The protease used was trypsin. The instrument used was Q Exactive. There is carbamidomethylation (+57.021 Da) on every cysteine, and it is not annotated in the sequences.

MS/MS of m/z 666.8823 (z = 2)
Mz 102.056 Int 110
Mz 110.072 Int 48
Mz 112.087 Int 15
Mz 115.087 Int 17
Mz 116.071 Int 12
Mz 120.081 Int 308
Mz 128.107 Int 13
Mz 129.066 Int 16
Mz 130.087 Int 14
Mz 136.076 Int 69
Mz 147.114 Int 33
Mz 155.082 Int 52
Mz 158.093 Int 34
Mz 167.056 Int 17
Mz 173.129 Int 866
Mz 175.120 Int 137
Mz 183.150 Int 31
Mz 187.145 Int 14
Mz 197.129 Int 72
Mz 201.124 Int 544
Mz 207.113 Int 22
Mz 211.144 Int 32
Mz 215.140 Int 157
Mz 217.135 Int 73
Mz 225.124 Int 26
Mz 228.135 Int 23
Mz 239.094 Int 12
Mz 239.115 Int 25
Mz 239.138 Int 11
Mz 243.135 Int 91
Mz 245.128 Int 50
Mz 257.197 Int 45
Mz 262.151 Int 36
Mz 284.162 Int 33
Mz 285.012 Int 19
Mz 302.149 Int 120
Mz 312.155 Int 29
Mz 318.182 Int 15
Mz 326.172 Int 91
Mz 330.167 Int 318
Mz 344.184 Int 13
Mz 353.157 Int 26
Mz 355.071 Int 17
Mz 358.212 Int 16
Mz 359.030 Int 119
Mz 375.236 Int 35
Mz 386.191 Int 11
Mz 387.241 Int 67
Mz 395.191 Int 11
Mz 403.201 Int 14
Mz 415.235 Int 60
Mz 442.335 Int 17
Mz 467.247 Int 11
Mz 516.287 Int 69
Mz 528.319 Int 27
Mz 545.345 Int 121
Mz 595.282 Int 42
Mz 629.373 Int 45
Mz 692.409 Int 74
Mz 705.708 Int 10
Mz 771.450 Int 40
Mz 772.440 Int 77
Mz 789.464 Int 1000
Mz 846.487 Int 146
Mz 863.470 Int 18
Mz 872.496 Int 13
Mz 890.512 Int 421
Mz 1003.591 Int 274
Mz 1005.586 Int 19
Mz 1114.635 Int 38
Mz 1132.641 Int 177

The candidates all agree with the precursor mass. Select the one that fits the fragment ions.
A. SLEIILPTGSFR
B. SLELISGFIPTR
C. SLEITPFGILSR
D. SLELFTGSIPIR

C

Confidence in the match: firm, 99%
Peak assignments: immonium E (102.056), immonium R-NH3 (112.087), immonium F (120.081), y1-NH3 (158.093), a2 (173.129), y1 (175.120), int IT-CO (187.145), int IT-H2O (197.129), b2 (201.124), int IT (215.140), int LE-H2O (225.124), int LE (243.135), y2-NH3 (245.128), y2 (262.151), int PFG (302.149), b3-H2O (312.155), int FGI (318.182), int EIT-H2O (326.172), b3 (330.167), int EIT (344.184), y3-NH3 (358.212), y3 (375.236), int TPFG (403.201), int PFGI (415.235), y5-NH3 (528.319), y5 (545.345), y6 (692.409), y7-H2O (771.450), y7-NH3 (772.440), y7 (789.464), y8-H2O (872.496), y8 (890.512), y9 (1003.591), y10-H2O (1114.635), y10 (1132.641)
Likely also present: THNLEPYFESFINNLR/3 at m/z 665.33, with b2 (239.115), b3 (353.157), y4 (516.287), b5 (595.282), y5 (629.373), y7 (863.470)